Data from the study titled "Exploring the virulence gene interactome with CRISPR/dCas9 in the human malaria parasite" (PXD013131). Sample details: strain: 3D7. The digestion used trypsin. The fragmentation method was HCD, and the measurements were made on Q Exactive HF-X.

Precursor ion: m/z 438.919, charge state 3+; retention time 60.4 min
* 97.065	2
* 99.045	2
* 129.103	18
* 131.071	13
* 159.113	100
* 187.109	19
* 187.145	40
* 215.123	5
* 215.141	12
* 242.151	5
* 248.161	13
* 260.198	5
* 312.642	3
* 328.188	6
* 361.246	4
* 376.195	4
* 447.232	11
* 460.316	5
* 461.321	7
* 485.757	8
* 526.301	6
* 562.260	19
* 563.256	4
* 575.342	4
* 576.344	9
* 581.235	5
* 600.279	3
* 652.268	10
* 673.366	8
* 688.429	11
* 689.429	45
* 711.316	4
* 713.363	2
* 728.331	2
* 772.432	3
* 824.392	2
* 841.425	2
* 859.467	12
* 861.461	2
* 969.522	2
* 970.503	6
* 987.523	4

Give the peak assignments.
260.198 y2 | 526.301 y4 | 673.366 y5 | 772.432 y6 | 859.467 y7 | 987.523 y8 | 215.141 b2 | 129.103 y1-H2O | 328.188 y5-H2O^2 | 969.522 y8-H2O | 970.503 y8-NH3 | 485.757 y8-NH3^2 | 187.145 a2

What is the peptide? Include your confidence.
LTIQSVFHELK
Certainty: almost certain